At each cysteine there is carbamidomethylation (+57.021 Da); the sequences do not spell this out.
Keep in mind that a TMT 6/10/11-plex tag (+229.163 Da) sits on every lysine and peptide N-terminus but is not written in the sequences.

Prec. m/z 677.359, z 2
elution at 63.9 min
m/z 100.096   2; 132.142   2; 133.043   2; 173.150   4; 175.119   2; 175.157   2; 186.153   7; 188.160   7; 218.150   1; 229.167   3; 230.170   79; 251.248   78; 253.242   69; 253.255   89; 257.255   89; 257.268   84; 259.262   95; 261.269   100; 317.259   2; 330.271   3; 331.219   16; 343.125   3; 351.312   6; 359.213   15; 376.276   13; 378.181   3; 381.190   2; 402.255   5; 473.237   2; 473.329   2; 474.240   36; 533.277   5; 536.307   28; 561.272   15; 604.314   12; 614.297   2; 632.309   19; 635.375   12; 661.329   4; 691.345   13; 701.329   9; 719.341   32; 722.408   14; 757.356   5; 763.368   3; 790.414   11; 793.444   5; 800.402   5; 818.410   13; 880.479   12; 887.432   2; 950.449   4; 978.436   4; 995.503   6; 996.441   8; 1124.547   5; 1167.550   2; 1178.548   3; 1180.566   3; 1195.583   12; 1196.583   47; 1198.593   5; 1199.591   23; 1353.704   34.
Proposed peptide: EDSASVCK - very strong
Formula: C50[13C]8H98N12[15N]2O20S; Explained intensity: 35%; Bonds covered: 7 of 7; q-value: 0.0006; Organism: Mytilus galloprovincialis; Residues whose order the peaks leave open: none
Assigned peaks:
m/z 100.096   2 [none]; 132.142   2 [none]; 133.043   2 [imm. C(cam)]; 173.150   4 [none]; 175.119   2 [none]; 175.157   2 [none]; 186.153   7 [none]; 188.160   7 [none]; 218.150   1 [none]; 229.167   3 [none]; 230.170   79 [tag ion]; 251.248   78 [none]; 253.242   69 [none]; 253.255   89 [none]; 257.255   89 [none]; 257.268   84 [none]; 259.262   95 [none]; 261.269   100 [none]; 317.259   2 [none]; 330.271   3 [none]; 331.219   16 [a1]; 343.125   3 [none]; 351.312   6 [none]; 359.213   15 [b1]; 376.276   13 [y1]; 378.181   3 [none]; 381.190   2 [none]; 402.255   5 [none]; 473.237   2 [none]; 473.329   2 [none]; 474.240   36 [b2]; 533.277   5 [a3]; 536.307   28 [y2]; 561.272   15 [b3]; 604.314   12 [a4]; 614.297   2 [b4-H2O]; 632.309   19 [b4]; 635.375   12 [y3]; 661.329   4 [none]; 691.345   13 [a5]; 701.329   9 [b5-H2O]; 719.341   32 [b5]; 722.408   14 [y4]; 757.356   5 [none]; 763.368   3 [none]; 790.414   11 [a6]; 793.444   5 [y5]; 800.402   5 [b6-H2O]; 818.410   13 [b6]; 880.479   12 [y6]; 887.432   2 [none]; 950.449   4 [a7]; 978.436   4 [b7]; 995.503   6 [y7]; 996.441   8 [none]; 1124.547   5 [none]; 1167.550   2 [none]; 1178.548   3 [none]; 1180.566   3 [none]; 1195.583   12 [none]; 1196.583   47 [none]; 1198.593   5 [none]; 1199.591   23 [none]; 1353.704   34 [precursor].

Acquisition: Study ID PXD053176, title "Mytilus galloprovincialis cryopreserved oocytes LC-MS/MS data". This one is from Mytilus galloprovincialis. Recorded for this sample: material: oocytes; multiplexed conditions: seawater control, DMSO 1.5 M, ethylene glycol 1.5 M, each cryoprotectant with flash freezing or monitored slow freezing; fraction: 2. Proteins were proteolysed with trypsin. Which instrument? LTQ Orbitrap Elite.